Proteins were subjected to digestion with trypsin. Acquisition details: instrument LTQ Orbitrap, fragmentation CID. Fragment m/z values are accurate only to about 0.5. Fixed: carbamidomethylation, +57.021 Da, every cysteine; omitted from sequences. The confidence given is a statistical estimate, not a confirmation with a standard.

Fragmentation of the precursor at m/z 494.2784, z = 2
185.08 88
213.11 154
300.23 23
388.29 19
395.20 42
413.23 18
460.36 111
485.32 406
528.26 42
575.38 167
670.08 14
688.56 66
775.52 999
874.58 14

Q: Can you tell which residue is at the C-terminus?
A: Arginine, R.

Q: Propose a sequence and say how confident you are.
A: IVSIDPTSR
Posterior probability: 99%
Not ruled out: nothing close

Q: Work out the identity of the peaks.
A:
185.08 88 a(2)
213.11 154 b(2)
300.23 23 b(3)
388.29 19 unknown
395.20 42 b(4)-H2O
413.23 18 b(4)
460.36 111 y(4)
485.32 406 precursor-H2O++
528.26 42 b(5)
575.38 167 y(5)
670.08 14 unknown
688.56 66 y(6)
775.52 999 y(7)
874.58 14 y(8)

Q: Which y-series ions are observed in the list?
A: y4, y5, y6, y7 and y8.

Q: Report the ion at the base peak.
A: For m/z 775.52, the assignment is y(7): the last 7 residues (SIDPTSR), charge 1+.

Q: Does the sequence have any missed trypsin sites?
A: No.

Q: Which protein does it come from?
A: FixA electron transfer protein (fixA, Q1M7V4), residues 151 to 159.